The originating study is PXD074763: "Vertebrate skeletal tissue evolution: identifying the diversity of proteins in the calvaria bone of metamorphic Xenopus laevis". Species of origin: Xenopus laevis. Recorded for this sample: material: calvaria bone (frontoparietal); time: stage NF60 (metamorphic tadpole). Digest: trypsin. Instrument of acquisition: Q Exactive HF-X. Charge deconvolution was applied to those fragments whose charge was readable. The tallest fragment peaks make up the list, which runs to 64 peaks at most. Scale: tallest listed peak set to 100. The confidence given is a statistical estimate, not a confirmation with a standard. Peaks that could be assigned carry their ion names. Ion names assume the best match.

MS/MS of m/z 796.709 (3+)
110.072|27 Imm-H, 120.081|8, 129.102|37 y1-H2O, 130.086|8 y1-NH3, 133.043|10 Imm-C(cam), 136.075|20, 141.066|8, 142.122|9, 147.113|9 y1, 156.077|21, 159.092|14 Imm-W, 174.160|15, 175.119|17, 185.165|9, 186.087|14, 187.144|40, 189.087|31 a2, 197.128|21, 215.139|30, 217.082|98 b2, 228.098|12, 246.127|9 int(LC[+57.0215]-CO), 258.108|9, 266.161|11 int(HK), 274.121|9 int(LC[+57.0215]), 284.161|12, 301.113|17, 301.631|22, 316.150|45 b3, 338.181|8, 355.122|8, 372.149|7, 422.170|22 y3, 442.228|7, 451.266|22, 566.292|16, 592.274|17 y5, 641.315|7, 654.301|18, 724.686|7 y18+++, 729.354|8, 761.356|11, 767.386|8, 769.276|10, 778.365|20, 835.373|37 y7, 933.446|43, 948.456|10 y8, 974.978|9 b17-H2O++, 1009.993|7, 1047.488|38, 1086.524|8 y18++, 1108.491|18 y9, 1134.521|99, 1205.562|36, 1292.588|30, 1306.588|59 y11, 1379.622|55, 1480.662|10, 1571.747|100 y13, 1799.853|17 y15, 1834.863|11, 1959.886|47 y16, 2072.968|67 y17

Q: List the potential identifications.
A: SEVLC[+57.0215]LDHKPTC[+57.0215]LGWGIC[+57.0215]DK
Posterior probability: 0.99
Lower-ranked matches: n/a